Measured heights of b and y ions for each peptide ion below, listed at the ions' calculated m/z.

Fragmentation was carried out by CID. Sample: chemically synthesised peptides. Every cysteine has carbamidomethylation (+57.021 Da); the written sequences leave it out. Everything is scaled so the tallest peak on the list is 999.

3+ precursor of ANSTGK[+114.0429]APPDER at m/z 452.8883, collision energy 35
186.087 50 b2
258.624 10 y4++
273.119 20 b3
304.162 70 y2
307.151 999 y5++
337.167 20 b6++
342.669 70 y6++
372.685 150 b7++
374.167 70 b4
419.188 10 y3
421.212 70 b8++
431.188 50 b5
492.249 80 y8++
516.241 300 y4
527.252 90 b10++
542.773 120 y9++
586.289 280 y10++
613.294 460 y5
643.310 50 y11++
673.326 40 b6
684.331 30 y6
744.363 250 b7

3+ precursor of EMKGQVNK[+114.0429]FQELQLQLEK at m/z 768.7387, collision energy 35
259.153 40 y4++
261.090 90 b2
276.155 160 y2
315.695 120 y5++
337.171 20 b6++
379.724 30 y6++
389.239 390 y3
394.192 30 b7++
436.266 130 y7++
446.207 250 b4
500.787 110 y8++
515.261 80 b8++
517.298 360 y4
564.817 110 y9++
574.265 150 b5
588.795 160 b9++
630.382 789 y5
638.351 400 y10++
652.824 270 b10++
673.334 270 b6
717.346 260 b11++
758.441 619 y6
759.420 839 y11++
773.888 60 b12++
787.377 170 b7
816.441 749 y12++
837.917 240 b13++
865.975 380 y13++
871.525 769 y7
894.459 400 b14++
958.515 869 y15++
1000.567 999 y8
1015.030 310 b16++
1022.563 310 y16++
1029.515 160 b8
1079.552 290 b17++
1088.083 70 y17++
1128.626 659 y9
1176.583 60 b9
1275.694 410 y10
1304.642 20 b10

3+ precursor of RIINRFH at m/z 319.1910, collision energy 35
156.077 539 y1
230.127 10 y3++
270.192 210 b2
287.148 40 y4++
303.145 80 y2
327.214 999 b5++
343.690 40 y5++
383.277 110 b3
400.232 639 y6++
459.246 50 y3
497.319 30 b4
573.289 100 y4

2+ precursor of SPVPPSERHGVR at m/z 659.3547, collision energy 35
284.160 40 b3
331.209 30 y3
381.213 10 b4
468.268 160 y4
469.252 50 y8++
517.778 999 y9++
565.298 20 b6
567.312 130 y10++
572.299 30 b11++
615.839 60 y11++
624.369 190 y5
694.341 100 b7
850.442 80 b8
937.496 30 y8
987.501 30 b9
1034.549 160 y9
1143.591 150 b11

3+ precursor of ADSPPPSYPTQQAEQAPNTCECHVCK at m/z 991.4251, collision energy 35
652.294 115 b7
688.281 77 y11++
815.357 77 b8
980.409 38 y16++
1079.459 692 y18++
1160.991 192 y19++
1204.507 38 y20++
1253.033 538 y21++
1301.560 999 y22++
1304.518 115 y10
1350.086 115 y23++

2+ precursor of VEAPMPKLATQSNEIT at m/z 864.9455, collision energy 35
300.155 30 b3
528.249 100 b5
563.267 30 y5
583.816 20 b11++
601.325 30 y11++
625.301 10 b6
627.332 20 b12++
666.845 20 y12++
684.353 50 b13++
691.326 160 y6
715.371 420 y13++
748.874 829 b14++
750.890 380 y14++
753.396 30 b7
792.373 110 y7
805.416 999 b15++
815.411 30 y15++
937.518 130 b9
976.495 10 y9
1038.565 70 b10
1166.624 150 b11
1201.642 180 y11
1253.656 60 b12
1367.699 50 b13
1429.736 40 y13
1496.741 50 b14

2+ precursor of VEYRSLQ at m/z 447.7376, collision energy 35
147.076 120 y1
229.118 410 b2
260.160 10 y2
333.682 20 y5++
347.193 20 y3
374.703 20 b6++
392.182 20 b3
398.203 30 y6++
503.294 60 y4
548.283 50 b4
635.315 30 b5
666.357 999 y5
748.399 390 b6
795.400 80 y6

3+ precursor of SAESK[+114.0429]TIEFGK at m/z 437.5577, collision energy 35
147.113 20 y1
159.076 230 b2
204.134 90 y2
240.626 20 y4++
288.119 90 b3
297.168 110 y5++
309.148 90 b5++
347.692 450 y6++
351.203 400 y3
359.672 100 b6++
375.151 70 b4
416.214 330 b7++
468.761 70 y7++
480.245 999 y4
512.277 240 y8++
554.269 30 b9++
576.798 729 y9++
582.780 10 b10++
593.329 270 y5
612.317 90 y10++
617.289 60 b5
694.377 210 y6
718.337 90 b6
831.421 20 b7

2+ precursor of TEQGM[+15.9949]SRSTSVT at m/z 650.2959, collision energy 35
219.134 30 y2
231.098 50 b2
306.166 30 y3
359.156 20 b3
447.193 40 b8++
471.221 20 y9++
494.246 30 y5
497.717 30 b9++
535.251 460 y10++
541.233 190 b10++
563.213 50 b5
590.767 999 b11++
599.772 10 y11++
737.379 90 y7
806.346 130 b7
893.378 50 b8
941.436 150 y9
994.426 100 b9
1069.494 40 y10
1081.458 100 b10
1180.526 20 b11

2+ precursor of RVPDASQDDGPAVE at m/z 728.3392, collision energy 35
247.129 20 y2
256.177 20 b2
415.219 20 y4
468.257 20 b4
472.240 30 y5
539.294 30 b5
569.760 10 b11++
587.267 20 y6
605.278 300 b12++
626.326 10 b6
654.813 999 b13++
702.294 20 y7
754.384 30 b7
869.411 30 b8
917.385 20 y9
984.438 70 b9
988.422 10 y10
1041.460 40 b10
1200.501 50 y12
1209.549 80 b12

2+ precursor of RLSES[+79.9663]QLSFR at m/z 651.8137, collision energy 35
270.192 156 b2
322.187 143 y2
327.136 26 b5++
357.224 65 b3
391.166 558 b6++
409.219 999 y3
447.708 39 b7++
486.267 298 b4
491.224 39 b8++
522.303 195 y4
564.758 52 b9++
573.763 91 y9++
781.324 39 b6
817.360 130 y6
894.408 208 b7
946.403 26 y7
981.440 26 b8
1033.435 91 y8
1128.509 39 b9
1146.519 26 y9

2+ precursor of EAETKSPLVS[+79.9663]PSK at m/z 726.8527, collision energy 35
234.145 60 y2
323.656 80 b6++
330.130 110 b3
331.198 549 y3
355.678 40 y6++
372.182 20 b7++
404.204 20 y7++
428.724 30 b8++
431.177 220 b4
447.720 20 y8++
478.258 20 b9++
498.196 869 y4
511.768 90 y9++
559.272 320 b5
561.758 90 b10++
562.292 579 y10++
597.264 190 y5
610.284 220 b11++
626.813 250 y11++
646.304 519 b6
653.800 70 b12++
662.331 400 y12++
710.348 769 y6
743.357 30 b7
807.401 809 y7
856.441 100 b8
894.433 999 y8
955.509 440 b9
1022.528 190 y9
1122.508 70 b10
1123.576 230 y10
1219.561 10 b11
1252.618 20 y11
1306.593 40 b12
1323.656 20 y12

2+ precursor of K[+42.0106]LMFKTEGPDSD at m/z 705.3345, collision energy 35
221.077 10 y2
284.197 290 b2
396.228 10 b6++
415.237 470 b3
433.157 190 y4
489.260 20 b8++
490.178 390 y5
498.219 20 y9++
537.786 50 b9++
562.306 300 b4
563.740 60 y10++
595.300 490 b10++
619.221 80 y6
620.282 90 y11++
638.816 699 b11++
690.401 130 b5
720.268 130 y7
791.448 170 b6
848.363 380 y8
920.491 619 b7
977.512 360 b8
995.432 589 y9
1074.565 30 b9
1126.472 999 y10
1189.592 60 b10
1239.556 60 y11

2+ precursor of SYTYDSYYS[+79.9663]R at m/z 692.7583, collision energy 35
251.103 310 b2
342.117 110 y2
352.150 340 b3
435.655 10 y6++
505.181 260 y3
515.214 70 b4
517.187 30 y7++
567.711 659 y8++
630.241 390 b5
649.242 250 y9++
668.244 300 y4
717.273 60 b6
755.276 769 y5
870.303 809 y6
880.336 100 b7
1033.366 699 y7
1043.399 60 b8
1134.414 999 y8